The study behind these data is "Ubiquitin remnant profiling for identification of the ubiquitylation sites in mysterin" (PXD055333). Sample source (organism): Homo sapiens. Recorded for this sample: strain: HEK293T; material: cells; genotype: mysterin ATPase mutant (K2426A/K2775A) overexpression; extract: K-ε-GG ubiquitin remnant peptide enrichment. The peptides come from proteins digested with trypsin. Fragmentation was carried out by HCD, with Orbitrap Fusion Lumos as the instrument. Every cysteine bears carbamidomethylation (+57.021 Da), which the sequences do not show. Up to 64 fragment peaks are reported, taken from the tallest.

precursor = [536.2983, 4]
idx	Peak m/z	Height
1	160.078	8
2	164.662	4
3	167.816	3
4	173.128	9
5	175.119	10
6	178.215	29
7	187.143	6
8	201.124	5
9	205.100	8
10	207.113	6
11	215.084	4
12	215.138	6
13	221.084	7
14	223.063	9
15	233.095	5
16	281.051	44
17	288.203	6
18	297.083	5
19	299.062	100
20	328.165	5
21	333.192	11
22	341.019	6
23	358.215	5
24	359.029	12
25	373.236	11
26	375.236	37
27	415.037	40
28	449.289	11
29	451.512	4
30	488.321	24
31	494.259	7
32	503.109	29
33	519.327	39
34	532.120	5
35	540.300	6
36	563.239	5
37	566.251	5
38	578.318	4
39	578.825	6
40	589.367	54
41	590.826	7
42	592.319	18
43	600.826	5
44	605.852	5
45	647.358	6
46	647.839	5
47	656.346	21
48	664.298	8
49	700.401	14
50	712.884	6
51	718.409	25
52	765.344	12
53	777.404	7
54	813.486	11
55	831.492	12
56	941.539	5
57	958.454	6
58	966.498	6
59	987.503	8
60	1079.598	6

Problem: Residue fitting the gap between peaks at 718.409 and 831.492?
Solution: Taking the difference yields 113.083, in agreement with leucine or isoleucine (L/I), residue mass 113.084.

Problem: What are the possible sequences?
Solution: MTLK[GG]NREPVQLETLSIR (prob. 99%)

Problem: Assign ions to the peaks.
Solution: 175.12: y1, 288.20: y2, 375.24: y3, 488.32: y4, 589.37: y5, 718.41: y6, 831.49: y7, 233.10: b2, 987.50: b7, 494.26: b7 2+, 592.32: b9 2+, 656.35: b10 2+, 712.88: b11 2+, 777.40: b12 2+, 700.40: y6-H2O, 813.49: y7-H2O, 941.54: y8-H2O, 215.08: b2-H2O, 328.17: b3-H2O, 647.84: b10-NH3 2+, 205.10: a2

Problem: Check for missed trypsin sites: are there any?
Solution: 1: after R6.